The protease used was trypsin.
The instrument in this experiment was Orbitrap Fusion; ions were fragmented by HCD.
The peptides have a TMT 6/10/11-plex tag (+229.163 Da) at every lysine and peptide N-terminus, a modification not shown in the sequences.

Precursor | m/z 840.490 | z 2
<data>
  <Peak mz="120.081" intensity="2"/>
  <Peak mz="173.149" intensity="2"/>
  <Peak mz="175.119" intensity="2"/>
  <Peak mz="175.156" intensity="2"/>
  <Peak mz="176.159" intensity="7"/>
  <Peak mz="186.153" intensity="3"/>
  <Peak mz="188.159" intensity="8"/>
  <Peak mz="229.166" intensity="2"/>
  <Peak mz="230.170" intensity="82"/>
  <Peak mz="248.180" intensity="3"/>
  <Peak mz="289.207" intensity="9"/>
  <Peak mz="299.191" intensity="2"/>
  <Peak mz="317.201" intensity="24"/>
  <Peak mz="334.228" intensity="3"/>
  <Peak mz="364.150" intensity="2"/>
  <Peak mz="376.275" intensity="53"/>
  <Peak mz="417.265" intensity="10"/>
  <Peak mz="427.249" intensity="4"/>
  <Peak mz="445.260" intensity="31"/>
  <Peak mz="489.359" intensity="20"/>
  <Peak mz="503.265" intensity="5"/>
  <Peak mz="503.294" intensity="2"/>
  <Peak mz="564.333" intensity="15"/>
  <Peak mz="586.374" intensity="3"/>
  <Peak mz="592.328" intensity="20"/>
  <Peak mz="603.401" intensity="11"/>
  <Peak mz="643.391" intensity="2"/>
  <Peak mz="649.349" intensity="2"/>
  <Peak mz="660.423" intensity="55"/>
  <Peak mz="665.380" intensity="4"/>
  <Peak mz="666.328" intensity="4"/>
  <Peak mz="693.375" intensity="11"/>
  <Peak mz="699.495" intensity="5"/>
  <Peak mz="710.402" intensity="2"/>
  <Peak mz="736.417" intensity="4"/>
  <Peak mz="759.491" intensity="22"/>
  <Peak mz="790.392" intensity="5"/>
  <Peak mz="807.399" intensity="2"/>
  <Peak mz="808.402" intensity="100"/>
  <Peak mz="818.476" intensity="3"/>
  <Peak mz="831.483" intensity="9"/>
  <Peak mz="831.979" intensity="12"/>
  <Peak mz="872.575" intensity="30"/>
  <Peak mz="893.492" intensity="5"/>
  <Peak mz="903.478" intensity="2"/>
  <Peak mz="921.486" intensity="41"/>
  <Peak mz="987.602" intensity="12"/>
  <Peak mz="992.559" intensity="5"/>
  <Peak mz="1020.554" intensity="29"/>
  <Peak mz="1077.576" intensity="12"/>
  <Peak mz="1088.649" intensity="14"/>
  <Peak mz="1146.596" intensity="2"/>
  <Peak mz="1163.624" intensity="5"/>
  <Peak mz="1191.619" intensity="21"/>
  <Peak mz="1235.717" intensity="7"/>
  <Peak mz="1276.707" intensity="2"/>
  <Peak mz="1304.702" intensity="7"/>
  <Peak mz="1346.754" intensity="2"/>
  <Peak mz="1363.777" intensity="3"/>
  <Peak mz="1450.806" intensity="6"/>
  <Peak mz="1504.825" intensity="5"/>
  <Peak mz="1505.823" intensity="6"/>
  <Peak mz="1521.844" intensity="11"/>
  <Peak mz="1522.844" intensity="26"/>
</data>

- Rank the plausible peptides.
  #1 SQFTDLVGNIK: 0.99

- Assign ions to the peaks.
  - y1+, 376.28
- y2+, 489.36
- y3+, 603.40
- y4+, 660.42
- y5+, 759.49
- y6+, 872.58
- y7+, 987.60
- y8+, 1088.65
- y9+, 1235.72
- y10+, 1363.78
- b1+, 317.20
- b2+, 445.26
- b3+, 592.33
- b4+, 693.38
- b5+, 808.40
- b6+, 921.49
- b7+, 1020.55
- b8+, 1077.58
- b9+, 1191.62
- b10+, 1304.70
- y3-NH3+, 586.37
- y4-NH3+, 643.39
- y10-NH3+, 1346.75
- b2-H2O+, 427.25
- b5-H2O+, 790.39
- b6-H2O+, 903.48
- a1+, 289.21
- a2+, 417.27
- a3+, 564.33
- a4+, 665.38
- a6+, 893.49
- a7+, 992.56
- a9+, 1163.62
- a10+, 1276.71
- precursor-H2O++, 831.48
- precursor-NH3++, 831.98
- internal-FTD, 364.15
- imm. F, 120.08
- whole tag, 230.17

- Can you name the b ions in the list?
  b1, b2, b3, b4, b5, b6, b7, b8, b9 and b10.

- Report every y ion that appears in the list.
  y1, y2, y3, y4, y5, y6, y7, y8, y9 and y10.

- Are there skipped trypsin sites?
  Missed cleavages: none.